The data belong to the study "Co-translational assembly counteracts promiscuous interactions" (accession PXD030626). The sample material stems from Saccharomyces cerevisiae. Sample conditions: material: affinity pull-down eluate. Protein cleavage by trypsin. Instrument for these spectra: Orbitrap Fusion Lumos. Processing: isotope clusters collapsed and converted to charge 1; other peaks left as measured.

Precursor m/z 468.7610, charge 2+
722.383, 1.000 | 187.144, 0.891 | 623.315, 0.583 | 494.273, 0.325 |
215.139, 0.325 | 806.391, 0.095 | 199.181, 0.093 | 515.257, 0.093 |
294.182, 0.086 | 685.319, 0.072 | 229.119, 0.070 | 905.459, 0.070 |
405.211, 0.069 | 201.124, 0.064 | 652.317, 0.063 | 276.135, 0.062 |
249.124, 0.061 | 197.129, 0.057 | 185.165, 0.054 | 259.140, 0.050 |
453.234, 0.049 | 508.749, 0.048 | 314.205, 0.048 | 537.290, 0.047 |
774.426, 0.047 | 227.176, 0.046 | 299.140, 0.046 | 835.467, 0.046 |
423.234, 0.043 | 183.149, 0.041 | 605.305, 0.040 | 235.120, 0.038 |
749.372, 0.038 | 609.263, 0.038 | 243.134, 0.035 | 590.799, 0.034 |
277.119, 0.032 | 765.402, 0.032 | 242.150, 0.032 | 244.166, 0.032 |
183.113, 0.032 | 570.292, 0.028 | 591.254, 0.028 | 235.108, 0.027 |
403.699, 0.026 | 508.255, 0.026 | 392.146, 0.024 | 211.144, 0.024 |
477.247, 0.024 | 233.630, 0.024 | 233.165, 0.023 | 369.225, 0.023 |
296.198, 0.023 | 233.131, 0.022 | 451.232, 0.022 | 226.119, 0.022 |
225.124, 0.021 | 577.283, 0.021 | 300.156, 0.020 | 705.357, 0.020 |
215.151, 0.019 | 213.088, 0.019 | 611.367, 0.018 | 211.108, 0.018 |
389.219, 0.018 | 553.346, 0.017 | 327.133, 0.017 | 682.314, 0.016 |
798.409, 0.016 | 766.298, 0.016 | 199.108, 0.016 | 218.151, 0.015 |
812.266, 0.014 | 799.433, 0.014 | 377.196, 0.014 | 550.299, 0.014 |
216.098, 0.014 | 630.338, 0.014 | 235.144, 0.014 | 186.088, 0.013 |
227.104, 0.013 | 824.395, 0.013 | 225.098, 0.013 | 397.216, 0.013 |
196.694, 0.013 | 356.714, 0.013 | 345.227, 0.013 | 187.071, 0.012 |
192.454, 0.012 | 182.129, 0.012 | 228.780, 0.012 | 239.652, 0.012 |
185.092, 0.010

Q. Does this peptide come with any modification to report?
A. No modification to report.

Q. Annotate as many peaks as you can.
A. a2+ at 187.14 | b2-H2O+ at 197.13 | internal-VE-CO at 201.12 | internal-VE-H2O at 211.11 | b2+ at 215.14 | internal-VE at 229.12 | internal-FT at 249.12 | y2-NH3+ at 259.14 | b3-H2O+ at 296.20 | internal-VEA at 300.16 | b3+ at 314.21 | y3+ at 423.23 | y4-NH3+ at 477.25 | y4+ at 494.27 | y5-H2O+ at 605.31 | y5+ at 623.32 | y6-NH3+ at 705.36 | y6+ at 722.38 | y7+ at 835.47

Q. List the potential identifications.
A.
- TLVEAFTR (99%)

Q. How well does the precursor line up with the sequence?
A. The m/z should be 468.7611 in theory, so the error is -0.2 ppm.

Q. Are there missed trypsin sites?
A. Missed cleavages: none.

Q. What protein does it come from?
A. Vacuolar protein sorting-associated protein 52 (VPS52, P39904), residues 633 to 640.